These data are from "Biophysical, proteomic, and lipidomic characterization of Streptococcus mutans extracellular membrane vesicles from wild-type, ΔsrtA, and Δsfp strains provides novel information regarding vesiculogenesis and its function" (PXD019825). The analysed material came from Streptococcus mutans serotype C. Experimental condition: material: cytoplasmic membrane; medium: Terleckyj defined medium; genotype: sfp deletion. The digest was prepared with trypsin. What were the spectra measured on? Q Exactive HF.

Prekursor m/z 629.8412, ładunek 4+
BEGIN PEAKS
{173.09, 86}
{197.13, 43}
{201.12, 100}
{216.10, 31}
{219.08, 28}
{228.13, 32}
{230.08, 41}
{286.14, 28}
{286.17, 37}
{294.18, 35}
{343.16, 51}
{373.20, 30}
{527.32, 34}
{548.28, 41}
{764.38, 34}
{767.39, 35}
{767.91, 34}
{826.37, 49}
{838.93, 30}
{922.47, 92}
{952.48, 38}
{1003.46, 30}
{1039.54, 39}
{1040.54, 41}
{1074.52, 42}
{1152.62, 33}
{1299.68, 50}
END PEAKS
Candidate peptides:
  TAIIGAVSGAAAAYFLSTDKGKQ[Deamidated]FK, medium, 80%
Precursor neutral mass: 2515.336 Da
Peak annotations: b2 at 173.09, y11 at 1299.68, y9 isotope at 1040.54, y9 at 1039.54, b3 at 286.17, y13^2 at 767.39, y2 at 294.18, b6 at 527.32, y10 at 1152.62, int GAV at 228.13, int SGA at 216.10